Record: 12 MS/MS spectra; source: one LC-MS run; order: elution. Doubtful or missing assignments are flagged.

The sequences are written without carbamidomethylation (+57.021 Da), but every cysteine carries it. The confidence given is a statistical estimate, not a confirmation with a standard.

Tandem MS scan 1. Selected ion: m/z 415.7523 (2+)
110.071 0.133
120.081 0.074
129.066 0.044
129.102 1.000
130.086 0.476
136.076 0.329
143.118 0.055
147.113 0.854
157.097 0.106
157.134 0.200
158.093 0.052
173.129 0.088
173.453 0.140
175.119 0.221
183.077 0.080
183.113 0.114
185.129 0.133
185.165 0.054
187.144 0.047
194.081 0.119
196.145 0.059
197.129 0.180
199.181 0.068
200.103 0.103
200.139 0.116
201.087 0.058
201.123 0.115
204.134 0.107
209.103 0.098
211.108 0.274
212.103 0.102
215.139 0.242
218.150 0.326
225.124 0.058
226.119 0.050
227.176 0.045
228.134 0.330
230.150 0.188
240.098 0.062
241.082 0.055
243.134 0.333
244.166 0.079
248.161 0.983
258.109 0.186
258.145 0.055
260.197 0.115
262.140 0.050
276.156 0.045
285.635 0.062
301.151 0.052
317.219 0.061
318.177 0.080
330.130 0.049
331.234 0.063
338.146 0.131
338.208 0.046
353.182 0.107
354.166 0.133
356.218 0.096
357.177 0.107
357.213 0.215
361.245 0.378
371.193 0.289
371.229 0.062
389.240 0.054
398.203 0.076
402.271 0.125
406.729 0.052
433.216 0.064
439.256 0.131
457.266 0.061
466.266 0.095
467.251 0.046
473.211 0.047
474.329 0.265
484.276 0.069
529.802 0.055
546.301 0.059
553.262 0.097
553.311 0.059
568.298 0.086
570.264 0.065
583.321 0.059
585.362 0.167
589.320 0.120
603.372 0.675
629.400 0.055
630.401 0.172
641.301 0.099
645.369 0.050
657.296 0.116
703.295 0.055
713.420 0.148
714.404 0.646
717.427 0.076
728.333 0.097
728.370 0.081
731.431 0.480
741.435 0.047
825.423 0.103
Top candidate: VQELITK
Chance of being right: 0.98
Could also be: none
Peak assignments:
129.102: y1-H2O
130.086: y1-NH3
147.113: y1
187.144: int. IT-CO
197.129: int. IT-H2O
199.181: int. LI-CO
200.139: a2
211.108: b2-NH3
215.139: int. IT
225.124: int. EL-H2O
227.176: int. LI
228.134: b2
230.150: y2-H2O
240.098: int. QE-H2O
243.134: int. EL
248.161: y2
258.109: int. QE
338.208: int. ELI-H2O
353.182: int. QEL-H2O
356.218: int. ELI
357.177: b3
357.213: y6-H2O^2
361.245: y3
371.193: int. QEL
457.266: int. ELIT
474.329: y4
484.276: int. QELI
585.362: y5-H2O
603.372: y5
713.420: y6-H2O
714.404: y6-NH3
731.431: y6

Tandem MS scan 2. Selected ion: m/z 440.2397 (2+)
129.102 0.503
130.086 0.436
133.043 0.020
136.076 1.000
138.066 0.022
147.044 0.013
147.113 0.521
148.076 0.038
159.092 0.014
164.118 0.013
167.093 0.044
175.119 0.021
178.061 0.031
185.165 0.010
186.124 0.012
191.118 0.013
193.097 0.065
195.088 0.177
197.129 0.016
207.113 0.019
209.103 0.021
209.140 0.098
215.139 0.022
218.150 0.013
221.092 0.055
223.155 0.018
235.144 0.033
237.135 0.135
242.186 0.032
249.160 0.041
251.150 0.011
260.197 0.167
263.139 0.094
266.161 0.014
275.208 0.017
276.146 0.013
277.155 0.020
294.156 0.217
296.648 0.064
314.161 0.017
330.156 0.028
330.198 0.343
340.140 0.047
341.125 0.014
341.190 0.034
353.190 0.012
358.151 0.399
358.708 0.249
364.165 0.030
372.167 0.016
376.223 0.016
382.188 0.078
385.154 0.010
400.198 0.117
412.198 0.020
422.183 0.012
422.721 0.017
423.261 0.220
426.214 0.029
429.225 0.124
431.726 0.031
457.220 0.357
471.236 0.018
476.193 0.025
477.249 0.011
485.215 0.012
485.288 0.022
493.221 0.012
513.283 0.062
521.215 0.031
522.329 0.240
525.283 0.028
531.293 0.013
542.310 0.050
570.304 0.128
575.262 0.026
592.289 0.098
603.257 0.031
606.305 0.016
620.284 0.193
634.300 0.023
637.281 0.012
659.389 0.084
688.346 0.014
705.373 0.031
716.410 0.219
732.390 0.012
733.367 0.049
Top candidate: no confident match

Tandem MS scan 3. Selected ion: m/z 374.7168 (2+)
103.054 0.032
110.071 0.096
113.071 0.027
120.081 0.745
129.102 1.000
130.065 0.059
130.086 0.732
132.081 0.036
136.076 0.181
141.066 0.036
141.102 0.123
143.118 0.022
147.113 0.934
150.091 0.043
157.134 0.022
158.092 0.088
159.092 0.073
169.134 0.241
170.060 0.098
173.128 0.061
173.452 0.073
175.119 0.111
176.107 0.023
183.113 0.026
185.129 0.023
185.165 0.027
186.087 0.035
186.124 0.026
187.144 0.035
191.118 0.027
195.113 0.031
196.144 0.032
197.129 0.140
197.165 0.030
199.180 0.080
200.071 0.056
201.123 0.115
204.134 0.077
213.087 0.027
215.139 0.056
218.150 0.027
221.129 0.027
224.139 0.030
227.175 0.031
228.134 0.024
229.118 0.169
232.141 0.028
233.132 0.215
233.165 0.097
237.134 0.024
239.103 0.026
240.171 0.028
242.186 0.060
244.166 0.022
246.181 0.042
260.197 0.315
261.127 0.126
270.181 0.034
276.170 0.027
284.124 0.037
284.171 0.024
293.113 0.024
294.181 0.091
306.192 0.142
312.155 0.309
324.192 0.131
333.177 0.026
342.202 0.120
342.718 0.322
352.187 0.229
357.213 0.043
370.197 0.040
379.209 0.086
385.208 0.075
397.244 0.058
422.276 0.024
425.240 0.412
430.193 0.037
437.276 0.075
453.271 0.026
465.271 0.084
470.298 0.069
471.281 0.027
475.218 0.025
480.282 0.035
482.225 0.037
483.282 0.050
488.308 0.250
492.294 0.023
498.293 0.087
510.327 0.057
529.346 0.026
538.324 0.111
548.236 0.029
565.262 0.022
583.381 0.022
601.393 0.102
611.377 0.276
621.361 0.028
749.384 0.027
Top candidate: no confident match

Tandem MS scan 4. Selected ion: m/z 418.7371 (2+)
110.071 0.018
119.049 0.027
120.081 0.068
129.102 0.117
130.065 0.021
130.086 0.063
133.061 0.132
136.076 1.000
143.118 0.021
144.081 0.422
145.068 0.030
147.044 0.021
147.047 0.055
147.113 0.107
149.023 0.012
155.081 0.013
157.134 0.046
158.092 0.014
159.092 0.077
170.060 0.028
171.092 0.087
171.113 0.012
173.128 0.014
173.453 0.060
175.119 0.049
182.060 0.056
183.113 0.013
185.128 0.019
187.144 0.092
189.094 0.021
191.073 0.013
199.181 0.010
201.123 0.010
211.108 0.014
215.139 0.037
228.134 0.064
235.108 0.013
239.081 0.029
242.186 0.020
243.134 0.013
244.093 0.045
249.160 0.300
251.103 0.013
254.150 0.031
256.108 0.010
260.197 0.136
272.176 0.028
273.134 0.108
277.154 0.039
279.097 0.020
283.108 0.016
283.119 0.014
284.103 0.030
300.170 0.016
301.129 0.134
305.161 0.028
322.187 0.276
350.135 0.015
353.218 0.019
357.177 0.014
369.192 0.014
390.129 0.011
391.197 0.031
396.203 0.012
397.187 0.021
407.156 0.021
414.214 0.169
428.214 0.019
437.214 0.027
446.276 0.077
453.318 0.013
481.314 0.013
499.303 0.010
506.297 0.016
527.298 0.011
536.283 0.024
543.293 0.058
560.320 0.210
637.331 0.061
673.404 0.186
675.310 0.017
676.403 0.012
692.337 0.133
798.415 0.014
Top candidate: no confident match

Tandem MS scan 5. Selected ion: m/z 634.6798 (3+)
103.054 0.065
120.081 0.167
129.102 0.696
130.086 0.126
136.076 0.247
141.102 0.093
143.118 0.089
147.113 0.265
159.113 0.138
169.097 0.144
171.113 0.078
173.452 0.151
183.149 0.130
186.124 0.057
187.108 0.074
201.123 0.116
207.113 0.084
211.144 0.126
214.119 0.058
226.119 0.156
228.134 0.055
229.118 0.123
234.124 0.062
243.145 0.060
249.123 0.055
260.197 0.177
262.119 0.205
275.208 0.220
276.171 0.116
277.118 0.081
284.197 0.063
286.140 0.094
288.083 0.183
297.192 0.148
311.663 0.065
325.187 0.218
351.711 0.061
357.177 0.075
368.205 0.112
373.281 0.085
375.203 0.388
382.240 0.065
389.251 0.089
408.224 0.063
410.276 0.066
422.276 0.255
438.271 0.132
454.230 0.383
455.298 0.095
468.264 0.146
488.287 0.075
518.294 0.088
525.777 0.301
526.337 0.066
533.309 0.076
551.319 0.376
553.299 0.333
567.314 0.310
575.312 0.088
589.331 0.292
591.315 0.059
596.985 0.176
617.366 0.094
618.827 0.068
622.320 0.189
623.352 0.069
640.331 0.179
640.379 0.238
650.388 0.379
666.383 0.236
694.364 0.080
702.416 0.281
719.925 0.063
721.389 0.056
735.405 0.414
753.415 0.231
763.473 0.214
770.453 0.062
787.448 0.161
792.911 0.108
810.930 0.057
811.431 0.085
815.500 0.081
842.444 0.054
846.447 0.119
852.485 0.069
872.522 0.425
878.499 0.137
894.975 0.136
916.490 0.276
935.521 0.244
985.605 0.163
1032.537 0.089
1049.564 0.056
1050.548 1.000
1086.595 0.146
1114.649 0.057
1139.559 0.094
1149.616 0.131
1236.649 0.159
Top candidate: no peptide assigned

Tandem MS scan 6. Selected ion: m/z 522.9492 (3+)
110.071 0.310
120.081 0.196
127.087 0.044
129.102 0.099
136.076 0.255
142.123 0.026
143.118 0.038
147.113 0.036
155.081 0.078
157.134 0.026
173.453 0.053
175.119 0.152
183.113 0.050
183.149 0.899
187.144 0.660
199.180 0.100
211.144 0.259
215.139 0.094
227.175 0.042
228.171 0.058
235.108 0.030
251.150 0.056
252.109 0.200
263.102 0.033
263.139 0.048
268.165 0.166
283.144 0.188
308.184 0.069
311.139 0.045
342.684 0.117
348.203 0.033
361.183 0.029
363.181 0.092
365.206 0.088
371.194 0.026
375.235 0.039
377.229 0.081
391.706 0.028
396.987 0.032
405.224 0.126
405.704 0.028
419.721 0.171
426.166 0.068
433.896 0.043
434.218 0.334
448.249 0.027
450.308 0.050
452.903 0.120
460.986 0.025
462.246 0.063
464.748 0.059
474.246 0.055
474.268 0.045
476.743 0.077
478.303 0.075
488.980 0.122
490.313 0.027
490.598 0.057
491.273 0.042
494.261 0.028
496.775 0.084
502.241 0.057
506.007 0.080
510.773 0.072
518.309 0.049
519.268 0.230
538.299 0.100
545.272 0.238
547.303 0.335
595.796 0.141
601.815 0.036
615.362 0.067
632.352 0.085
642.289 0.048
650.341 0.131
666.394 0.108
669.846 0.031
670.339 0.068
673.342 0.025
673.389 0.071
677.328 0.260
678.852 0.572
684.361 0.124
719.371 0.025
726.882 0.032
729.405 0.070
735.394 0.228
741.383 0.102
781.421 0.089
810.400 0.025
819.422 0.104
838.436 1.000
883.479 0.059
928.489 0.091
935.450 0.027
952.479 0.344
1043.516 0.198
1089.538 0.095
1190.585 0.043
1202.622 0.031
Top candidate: unassigned

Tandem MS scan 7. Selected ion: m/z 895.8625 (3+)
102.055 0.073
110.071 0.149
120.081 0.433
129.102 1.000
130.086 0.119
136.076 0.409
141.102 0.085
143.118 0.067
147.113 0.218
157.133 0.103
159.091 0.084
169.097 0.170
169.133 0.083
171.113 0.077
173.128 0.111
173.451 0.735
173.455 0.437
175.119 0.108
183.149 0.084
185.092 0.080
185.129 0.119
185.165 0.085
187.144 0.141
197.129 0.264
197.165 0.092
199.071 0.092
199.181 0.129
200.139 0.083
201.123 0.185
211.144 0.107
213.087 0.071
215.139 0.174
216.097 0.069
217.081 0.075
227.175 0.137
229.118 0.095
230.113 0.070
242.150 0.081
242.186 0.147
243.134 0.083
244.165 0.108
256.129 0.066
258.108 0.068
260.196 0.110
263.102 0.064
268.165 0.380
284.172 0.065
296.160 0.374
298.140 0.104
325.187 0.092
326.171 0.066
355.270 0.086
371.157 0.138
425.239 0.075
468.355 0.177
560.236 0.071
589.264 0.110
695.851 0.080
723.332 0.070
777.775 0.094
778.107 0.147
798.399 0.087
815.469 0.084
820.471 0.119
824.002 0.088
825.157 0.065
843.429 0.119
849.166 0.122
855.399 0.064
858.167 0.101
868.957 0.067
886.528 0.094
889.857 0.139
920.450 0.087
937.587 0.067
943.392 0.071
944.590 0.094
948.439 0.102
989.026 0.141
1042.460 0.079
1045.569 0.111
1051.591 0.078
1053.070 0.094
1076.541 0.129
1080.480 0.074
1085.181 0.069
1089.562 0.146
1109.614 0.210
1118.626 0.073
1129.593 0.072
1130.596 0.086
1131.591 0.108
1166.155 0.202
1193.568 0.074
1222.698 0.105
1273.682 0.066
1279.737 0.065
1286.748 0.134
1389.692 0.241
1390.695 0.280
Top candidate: no reliable match

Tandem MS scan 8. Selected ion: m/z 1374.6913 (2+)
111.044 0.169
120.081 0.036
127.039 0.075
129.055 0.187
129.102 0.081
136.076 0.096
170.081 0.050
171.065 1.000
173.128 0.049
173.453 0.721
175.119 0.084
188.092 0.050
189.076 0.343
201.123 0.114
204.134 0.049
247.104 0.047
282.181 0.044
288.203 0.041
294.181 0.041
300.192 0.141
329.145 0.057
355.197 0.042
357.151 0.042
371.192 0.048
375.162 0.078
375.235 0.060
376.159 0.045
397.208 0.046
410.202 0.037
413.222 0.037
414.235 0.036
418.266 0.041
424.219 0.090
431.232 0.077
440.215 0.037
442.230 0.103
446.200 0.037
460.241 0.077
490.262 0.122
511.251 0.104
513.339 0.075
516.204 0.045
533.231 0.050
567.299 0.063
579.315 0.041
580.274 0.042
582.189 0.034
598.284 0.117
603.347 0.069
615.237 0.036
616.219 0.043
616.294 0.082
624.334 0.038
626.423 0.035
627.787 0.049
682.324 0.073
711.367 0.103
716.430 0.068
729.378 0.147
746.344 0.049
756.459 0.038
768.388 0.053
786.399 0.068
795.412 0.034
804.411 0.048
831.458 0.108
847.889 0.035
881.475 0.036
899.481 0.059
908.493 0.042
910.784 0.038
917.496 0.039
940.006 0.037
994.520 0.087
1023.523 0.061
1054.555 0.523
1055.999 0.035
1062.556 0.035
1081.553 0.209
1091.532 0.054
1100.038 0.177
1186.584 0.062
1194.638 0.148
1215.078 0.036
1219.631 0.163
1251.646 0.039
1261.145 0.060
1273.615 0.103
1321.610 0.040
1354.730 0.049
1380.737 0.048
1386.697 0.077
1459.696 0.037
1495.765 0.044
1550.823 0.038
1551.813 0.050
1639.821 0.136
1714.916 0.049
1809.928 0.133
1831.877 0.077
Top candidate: no reliable match

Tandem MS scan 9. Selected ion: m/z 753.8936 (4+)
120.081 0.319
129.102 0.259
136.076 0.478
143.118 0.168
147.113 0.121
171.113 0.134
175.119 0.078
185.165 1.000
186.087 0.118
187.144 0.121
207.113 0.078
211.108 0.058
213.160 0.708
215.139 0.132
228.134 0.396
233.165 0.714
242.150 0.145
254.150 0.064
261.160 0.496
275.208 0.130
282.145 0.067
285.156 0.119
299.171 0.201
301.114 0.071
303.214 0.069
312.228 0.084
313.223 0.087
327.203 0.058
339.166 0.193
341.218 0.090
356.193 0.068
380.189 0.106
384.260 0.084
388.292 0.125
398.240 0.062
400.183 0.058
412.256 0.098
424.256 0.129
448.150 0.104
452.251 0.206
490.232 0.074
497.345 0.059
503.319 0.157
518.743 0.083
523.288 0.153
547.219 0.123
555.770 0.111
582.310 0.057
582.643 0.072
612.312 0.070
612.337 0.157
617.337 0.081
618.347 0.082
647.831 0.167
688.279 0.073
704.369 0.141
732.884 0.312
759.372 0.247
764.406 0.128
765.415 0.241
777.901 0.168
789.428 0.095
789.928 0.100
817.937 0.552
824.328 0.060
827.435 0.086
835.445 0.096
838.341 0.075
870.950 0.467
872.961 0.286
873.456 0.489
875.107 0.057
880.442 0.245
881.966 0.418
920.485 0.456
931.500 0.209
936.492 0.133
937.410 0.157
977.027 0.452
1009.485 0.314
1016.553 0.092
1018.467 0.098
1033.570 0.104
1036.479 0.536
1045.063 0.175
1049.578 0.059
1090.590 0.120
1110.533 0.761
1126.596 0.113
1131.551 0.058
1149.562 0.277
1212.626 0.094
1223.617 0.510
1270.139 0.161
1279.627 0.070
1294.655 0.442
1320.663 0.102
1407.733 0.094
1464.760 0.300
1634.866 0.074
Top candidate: unknown
A peptide near this m/z would explain some peaks: LFLTDDENLLVSVFKDDLTAFNAEKR, 4+, precursor 754.14. Ions: y1 175.119, b2 261.160, y2 303.214, y5 617.337, y6 764.406, y7 835.445, y8 936.492, y9 1049.578, y11 1279.627

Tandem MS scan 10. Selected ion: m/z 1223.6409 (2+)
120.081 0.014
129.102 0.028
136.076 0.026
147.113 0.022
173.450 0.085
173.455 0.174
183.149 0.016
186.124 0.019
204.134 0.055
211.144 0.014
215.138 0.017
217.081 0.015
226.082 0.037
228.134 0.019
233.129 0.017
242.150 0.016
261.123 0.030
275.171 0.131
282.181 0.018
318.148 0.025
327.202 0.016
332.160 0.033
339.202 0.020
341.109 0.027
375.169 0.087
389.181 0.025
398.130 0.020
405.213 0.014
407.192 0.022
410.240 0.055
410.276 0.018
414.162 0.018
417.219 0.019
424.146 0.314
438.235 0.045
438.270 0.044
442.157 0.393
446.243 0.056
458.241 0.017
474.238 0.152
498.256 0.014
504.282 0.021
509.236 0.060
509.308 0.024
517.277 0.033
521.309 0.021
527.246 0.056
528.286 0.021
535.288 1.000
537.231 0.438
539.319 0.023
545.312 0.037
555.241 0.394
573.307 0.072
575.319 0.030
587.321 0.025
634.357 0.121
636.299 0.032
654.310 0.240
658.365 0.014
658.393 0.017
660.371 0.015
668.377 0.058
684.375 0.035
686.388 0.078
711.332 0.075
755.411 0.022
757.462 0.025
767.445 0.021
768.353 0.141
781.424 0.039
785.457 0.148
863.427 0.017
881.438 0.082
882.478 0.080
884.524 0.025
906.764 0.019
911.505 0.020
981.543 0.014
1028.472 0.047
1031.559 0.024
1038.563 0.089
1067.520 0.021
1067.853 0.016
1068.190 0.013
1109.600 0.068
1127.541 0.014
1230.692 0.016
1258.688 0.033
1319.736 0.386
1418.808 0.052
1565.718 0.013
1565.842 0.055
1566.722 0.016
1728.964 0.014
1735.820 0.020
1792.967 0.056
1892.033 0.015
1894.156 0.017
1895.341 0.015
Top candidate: not identified

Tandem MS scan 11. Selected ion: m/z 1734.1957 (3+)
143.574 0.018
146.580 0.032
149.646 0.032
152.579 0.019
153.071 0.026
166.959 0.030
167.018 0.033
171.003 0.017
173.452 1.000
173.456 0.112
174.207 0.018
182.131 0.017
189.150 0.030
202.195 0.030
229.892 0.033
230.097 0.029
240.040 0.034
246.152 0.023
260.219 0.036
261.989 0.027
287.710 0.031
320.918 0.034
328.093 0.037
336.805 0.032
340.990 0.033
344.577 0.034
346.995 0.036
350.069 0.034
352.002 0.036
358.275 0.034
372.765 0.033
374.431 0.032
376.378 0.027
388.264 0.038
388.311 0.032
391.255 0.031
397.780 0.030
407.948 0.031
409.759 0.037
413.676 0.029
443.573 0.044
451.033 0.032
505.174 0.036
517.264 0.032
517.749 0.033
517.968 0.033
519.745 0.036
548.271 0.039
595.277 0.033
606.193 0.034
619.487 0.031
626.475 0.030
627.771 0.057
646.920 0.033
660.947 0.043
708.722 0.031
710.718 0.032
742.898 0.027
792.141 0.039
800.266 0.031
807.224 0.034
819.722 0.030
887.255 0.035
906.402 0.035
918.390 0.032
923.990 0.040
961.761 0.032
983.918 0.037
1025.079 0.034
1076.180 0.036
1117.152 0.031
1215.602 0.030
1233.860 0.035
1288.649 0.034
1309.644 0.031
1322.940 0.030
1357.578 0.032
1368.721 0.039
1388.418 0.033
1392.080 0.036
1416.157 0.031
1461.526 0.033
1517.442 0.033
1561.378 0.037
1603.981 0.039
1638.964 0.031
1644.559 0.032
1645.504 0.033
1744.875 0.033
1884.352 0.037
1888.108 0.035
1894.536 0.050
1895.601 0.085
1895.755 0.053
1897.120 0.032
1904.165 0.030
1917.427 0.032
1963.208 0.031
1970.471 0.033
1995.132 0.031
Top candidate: no reliable match

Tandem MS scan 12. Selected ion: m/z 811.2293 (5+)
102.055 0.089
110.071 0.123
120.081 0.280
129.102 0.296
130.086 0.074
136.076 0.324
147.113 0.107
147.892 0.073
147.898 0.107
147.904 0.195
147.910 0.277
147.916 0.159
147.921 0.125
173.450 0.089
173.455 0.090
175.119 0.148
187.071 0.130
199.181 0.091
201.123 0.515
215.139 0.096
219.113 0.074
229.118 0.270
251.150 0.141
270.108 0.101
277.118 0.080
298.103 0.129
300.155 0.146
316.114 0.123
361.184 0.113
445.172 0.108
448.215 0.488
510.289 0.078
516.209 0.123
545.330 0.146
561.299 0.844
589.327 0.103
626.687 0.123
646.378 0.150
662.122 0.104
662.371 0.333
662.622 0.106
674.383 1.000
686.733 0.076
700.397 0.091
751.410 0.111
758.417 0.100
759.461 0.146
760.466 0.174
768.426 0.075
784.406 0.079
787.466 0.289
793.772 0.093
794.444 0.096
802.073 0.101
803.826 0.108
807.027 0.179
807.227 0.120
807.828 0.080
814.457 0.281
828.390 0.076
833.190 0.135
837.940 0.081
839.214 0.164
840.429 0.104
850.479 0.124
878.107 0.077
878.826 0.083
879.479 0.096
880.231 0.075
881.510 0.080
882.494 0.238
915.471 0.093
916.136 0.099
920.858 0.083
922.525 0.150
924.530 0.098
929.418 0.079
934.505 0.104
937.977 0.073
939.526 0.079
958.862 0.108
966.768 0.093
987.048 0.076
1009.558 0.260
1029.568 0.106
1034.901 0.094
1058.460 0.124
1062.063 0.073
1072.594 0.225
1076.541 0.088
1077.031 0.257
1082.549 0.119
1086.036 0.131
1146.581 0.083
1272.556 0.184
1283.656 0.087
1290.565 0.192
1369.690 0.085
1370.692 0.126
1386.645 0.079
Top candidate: none found

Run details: Organisms in this study: Sulfurospirillum multivorans and Sulfurospirillum cavolei NBRC 109482. Proteomics of Sulfurospirillum multivorans and Sulfurospirillum cavolei to study fermentative hydrogen production. Cells were grown on pyruvate alone (fermentation) or pyruvate with fumarate as electron acceptor (respiration), and their proteomes were compared to identify the hydrogenase and enzymes involved in fermentation. Cells lysed by bead mill; crude extract run briefly into SDS gel, band excised, reduced, alkylated, trypsin digested, ZipTip desalted; nano-LC C18 90 min gradient, Orbitrap Fusion DDA with HCD. Proteolysis was carried out with trypsin. How were the spectra acquired? On Orbitrap Fusion, using HCD.